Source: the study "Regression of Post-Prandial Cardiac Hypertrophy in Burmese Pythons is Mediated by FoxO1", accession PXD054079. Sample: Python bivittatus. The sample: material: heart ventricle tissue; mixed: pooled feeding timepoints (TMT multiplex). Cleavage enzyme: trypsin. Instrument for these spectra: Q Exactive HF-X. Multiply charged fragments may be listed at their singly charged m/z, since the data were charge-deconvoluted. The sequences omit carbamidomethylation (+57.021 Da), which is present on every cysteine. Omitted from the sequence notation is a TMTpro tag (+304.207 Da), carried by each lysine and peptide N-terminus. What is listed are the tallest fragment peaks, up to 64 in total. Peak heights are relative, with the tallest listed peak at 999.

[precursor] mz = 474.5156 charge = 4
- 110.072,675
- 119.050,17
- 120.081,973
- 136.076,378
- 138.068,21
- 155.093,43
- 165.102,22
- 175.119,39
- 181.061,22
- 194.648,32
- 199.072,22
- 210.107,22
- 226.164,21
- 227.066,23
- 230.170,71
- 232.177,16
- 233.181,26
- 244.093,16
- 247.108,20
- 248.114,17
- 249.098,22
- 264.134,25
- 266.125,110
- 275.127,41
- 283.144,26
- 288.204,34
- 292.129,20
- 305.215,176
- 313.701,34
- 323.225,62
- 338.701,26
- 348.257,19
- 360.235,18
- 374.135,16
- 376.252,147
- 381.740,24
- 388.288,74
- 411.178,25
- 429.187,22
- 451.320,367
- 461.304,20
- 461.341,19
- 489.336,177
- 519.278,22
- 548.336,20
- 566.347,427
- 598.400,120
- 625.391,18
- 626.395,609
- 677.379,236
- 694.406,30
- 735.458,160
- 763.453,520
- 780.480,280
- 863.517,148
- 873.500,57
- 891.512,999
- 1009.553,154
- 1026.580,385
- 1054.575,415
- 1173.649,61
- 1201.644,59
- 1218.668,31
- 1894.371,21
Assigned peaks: 451.320 = y1 +K | 226.164 = y1^2 | 566.347 = y2 +D | 694.406 = y3 +Q | 376.252 = b1 +A | 489.336 = b2 +L | 626.395 = b3 +H | 313.701 = b3^2 | 763.453 = b4 +H | 891.512 = b5 +Q | 1054.575 = b6 +Y | 1201.644 = b7 +F | 548.336 = y2-H2O | 677.379 = y3-NH3 | 338.701 = y3-H2O^2 | 873.500 = b5-H2O | 519.278 = b6-NH3^2 | 348.257 = a1 | 461.341 = a2 | 598.400 = a3 | 735.458 = a4 | 863.517 = a5 | 1026.580 = a6 | 1173.649 = a7 | 244.093 = internal QD | 264.134 = internal QY-CO | 266.125 = internal HQ | 275.127 = internal HH | 292.129 = internal QY | 429.187 = internal HQY | 110.072 = imm H | 120.081 = imm F | 136.076 = imm Y | 305.215 = intact tag
Likeliest peptide: ALHHQYFQDK
Confidence: 99%
Lower-ranked matches: none
PTMs: only the fixed ones; Precursor mass error: -0.7 ppm; Cleavages seen: 9 of 9; From protein: Cyclin-dependent kinase 4 (CDK4, A0A9F3W0V0); Residues: 289-298; Species: Python bivittatus